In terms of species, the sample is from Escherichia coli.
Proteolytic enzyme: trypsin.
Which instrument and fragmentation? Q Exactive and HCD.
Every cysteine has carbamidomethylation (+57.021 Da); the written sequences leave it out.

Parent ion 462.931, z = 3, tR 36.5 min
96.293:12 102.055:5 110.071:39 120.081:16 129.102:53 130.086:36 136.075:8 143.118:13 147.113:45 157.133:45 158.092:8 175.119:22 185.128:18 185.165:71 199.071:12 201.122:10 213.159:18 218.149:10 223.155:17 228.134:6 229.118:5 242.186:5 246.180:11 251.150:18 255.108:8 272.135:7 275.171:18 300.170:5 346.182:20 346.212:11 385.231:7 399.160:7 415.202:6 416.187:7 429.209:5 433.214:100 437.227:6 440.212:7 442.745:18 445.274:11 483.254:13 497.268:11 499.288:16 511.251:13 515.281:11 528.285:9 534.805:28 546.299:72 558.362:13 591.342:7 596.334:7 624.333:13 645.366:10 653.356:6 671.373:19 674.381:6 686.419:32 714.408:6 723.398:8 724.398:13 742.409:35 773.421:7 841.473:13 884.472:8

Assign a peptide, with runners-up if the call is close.
* KGDLTVGAVLSGNR	99%

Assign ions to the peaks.
ion	m/z
y4	433.214
y5	546.299
b8	742.409
y11-H2O(2+)	534.805
y1	175.119
y3	346.182
b7	671.373
b9	841.473
b8-H2O	724.398
b5-H2O	497.268
b5	515.281
y6	645.366
y5-H2O	528.285
y1-NH3	158.092
y4-NH3	416.187
b6-H2O	596.334
y2-NH3	272.135
y8	773.421
y4-H2O	415.202
a8	714.408
b7-H2O	653.356
internal VGA	228.134

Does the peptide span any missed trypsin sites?
Missed sites: 1, after K1.

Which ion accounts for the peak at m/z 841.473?
The peak at m/z 841.473 is the ion b9, which here means the first 9 residues (KGDLTVGAV), charge 1+.